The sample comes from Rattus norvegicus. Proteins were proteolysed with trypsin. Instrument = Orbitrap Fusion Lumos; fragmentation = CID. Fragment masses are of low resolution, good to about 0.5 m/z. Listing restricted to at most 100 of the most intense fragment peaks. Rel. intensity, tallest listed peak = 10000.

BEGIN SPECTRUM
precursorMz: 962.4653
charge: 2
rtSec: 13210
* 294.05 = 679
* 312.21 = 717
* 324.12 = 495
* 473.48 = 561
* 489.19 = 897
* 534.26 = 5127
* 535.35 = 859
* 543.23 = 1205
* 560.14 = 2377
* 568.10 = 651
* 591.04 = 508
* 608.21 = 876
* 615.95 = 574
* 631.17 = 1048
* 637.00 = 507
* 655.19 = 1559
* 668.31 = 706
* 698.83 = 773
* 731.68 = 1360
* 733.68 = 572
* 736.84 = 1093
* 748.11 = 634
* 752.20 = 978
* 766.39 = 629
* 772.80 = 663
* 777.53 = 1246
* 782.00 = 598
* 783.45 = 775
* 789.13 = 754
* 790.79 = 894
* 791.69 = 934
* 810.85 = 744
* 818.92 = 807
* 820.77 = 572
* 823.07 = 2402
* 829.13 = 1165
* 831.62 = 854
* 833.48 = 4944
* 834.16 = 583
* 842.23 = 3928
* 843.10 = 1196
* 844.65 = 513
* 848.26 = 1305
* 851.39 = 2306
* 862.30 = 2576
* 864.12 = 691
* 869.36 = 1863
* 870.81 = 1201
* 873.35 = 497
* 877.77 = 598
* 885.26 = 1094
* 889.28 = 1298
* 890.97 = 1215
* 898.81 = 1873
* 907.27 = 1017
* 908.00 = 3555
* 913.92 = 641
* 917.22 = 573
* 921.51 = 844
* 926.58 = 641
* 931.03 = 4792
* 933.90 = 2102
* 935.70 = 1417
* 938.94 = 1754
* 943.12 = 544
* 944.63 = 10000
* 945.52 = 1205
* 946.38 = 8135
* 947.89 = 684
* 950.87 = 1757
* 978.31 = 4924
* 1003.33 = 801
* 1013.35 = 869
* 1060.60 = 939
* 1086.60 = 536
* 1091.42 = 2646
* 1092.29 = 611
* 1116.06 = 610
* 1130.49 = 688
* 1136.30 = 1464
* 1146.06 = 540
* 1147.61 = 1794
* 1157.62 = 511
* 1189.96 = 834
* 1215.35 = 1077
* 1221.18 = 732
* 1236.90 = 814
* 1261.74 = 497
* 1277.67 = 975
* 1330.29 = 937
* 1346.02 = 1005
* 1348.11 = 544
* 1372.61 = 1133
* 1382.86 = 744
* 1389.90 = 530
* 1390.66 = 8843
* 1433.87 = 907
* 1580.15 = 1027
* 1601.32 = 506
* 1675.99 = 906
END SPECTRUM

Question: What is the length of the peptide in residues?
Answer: The peptide is 16 residues long.

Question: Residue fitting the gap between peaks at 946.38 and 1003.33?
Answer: A gap of 56.95 fits glycine (G), residue mass 57.02.

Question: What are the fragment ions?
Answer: 324.12 = y3 +TGF | 534.26 = y5 +PL | 777.53 = y7 +NE | 921.51 = y9 +GS | 978.31 = y10 +G | 1091.42 = y11 +I | 1277.67 = y12 +W | 560.14 = b3 +(+229.16)-DSQ | 833.48 = b5 +SW | 946.38 = b6 +I | 1003.33 = b7 +G | 1060.60 = b8 +G | 1147.61 = b9 +S | 1390.66 = b11 +NE | 543.23 = b3-NH3 | 1130.49 = b9-NH3 | 1372.61 = b11-H2O | 535.35 = y5 13C | 1092.29 = y11 13C

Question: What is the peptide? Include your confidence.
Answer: (+229.16)-DSQSWIGGSNEPLTGF (prob. 99%)

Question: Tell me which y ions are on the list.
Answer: y3, y5, y7, y9, y10, y11 and y12.

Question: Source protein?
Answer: Atlastin GTPase 2 (Atl2, A0ABK0L7Q4), residues 122 to 137; the same sequence is also encoded elsewhere (other genes: 1).